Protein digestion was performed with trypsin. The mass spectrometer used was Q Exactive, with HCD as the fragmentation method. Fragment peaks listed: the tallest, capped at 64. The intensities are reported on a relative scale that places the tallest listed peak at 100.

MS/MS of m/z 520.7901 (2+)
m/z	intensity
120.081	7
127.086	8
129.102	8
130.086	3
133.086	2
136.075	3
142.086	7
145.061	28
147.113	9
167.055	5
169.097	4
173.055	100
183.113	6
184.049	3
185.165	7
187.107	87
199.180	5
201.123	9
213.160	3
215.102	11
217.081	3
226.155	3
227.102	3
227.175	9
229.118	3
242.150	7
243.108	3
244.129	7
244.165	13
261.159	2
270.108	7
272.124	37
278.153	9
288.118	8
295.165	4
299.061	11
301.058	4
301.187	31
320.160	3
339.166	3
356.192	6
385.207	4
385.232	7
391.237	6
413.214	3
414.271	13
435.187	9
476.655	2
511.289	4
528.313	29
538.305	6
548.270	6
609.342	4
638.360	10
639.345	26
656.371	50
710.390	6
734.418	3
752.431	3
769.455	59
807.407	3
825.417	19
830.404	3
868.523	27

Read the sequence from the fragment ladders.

Precursor m/z 520.7901 at 2+ works out to 1039.566 Da neutral mass.

The y ions, taken from the C-terminus, build up from water plus a proton (19.018):
y1 147.113: +128.095 = K
y2 244.165: +97.052 = P
y3 301.187: +57.022 = G
y4 414.271: +113.084 = L/I
y5 528.313: +114.042 = N
y6 656.371: +128.058 = Q
y7 769.455: +113.084 = L/I
y8 868.523: +99.068 = V
Taking the last y ion from MH+ leaves 172.05 = a gap, perhaps D + G

b ions: N-terminus first, starting mass one proton (1.007):
b ion 173.055: +172.048 = a gap, perhaps D + G
b ion 272.124: +99.069 = V
b ion 385.207: +113.083 = L/I

Sequence with mass gaps: <172.048>VLQNLGPK. Leu and Ile weigh the same, so both are written L.

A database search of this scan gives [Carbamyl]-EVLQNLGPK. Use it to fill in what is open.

[Carbamyl]-E weighs 172.048, for the gap of 172.048.
Peptide mass: 1039.566 Da (calculated).

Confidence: 90%
Assignments: 129.102 (y1-H2O); 130.086 (y1-NH3); 145.061 (a1); 147.113 (y1); 173.055 (b1); 185.165 (internal-VL-CO); 213.160 (internal-VL); 226.155 (y2-H2O); 242.150 (internal-LQ); 243.108 (internal-QN); 244.129 (a2); 244.165 (y2); 272.124 (b2); 301.187 (y3); 356.192 (internal-LQN); 385.207 (b3); 385.232 (y7++); 413.214 (internal-QNLG); 414.271 (y4); 511.289 (y5-NH3); 528.313 (y5); 639.345 (y6-NH3); 656.371 (y6); 752.431 (y7-NH3); 769.455 (y7); 868.523 (y8)